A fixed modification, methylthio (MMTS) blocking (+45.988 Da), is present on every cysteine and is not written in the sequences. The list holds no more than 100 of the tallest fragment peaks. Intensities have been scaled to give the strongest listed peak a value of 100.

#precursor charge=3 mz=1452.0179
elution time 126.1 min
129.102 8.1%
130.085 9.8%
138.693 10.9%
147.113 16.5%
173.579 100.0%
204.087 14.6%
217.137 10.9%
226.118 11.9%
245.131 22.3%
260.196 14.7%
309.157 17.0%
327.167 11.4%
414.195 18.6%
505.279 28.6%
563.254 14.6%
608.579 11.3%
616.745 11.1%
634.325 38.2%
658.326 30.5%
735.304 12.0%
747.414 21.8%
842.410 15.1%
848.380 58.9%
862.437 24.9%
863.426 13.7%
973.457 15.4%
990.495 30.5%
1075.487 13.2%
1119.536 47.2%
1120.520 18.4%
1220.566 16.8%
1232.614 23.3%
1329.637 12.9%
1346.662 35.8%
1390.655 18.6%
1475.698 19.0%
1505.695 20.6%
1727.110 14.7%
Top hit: MLIGQDPSSYQGLDPAGTVQAAESFSDLENLEQDIENMLK
How sure: probable
Runners-up: none
Precursor error: +0.3 ppm
Explained intensity: 64%
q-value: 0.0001
Stretches of unproven order: M1-L2, I3-D6, P7-S8, S9-Q11, G12-L13, P15-L28, N37-M38
Assigned peaks:
| m/z | ion |
|---|---|
| 147.113 | y1 |
| 260.196 | y2 |
| 505.279 | y4 |
| 634.325 | y5 |
| 747.414 | y6 |
| 862.437 | y7 |
| 990.495 | y8 |
| 1119.536 | y9 |
| 1232.614 | y10 |
| 1346.662 | y11 |
| 1475.698 | y12 |
| 245.131 | b2 |
| 658.326 | b6 |
| 842.410 | b8 |
| 1220.566 | b11 |
| 1390.655 | b13 |
| 1505.695 | b14 |
| 129.102 | y1-H2O |
| 130.085 | y1-NH3 |
| 309.157 | y5-NH3 2+ |
| 973.457 | y8-NH3 |
| 1329.637 | y11-NH3 |
| 1075.487 | b10-NH3 |
| 217.137 | a2 |
| 226.118 | PAG internal |
| 327.167 | PAGT internal |

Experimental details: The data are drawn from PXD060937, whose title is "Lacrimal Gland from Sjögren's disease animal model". This one is from Mus musculus. Recorded for this sample: material: lacrimal gland; strain: BALB/c; health: healthy control; time: 38 weeks of age; extract: urea lysate, S-Trap tryptic digest. The enzyme used for digestion was trypsin. How were the spectra acquired? On Orbitrap Fusion ETD, using HCD.